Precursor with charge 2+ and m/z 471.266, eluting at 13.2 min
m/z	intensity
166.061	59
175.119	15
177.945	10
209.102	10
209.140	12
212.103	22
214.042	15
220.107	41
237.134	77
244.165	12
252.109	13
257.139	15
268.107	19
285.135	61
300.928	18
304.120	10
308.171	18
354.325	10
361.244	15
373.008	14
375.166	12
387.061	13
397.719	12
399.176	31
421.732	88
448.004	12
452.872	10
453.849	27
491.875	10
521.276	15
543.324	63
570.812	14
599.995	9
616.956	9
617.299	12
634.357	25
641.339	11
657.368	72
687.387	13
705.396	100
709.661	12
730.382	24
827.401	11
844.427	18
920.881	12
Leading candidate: VHALC[Carbamidomethyl]K[hydroxyisobutyryl]K (65%); else VHALC[Carbamidomethyl]KK[hydroxyisobutyryl] (25%)
Neutral mass: 940.517 Da
Explained peaks under the best match: 361.244 -> y2, 521.276 -> y3, 634.357 -> y4, 705.396 -> y5, 421.732 -> y6^2, 237.134 -> b2, 308.171 -> b3, 209.140 -> a2

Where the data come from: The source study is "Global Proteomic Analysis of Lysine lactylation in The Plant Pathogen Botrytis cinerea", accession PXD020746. Protease: trypsin. Measured on Q Exactive HF (HCD).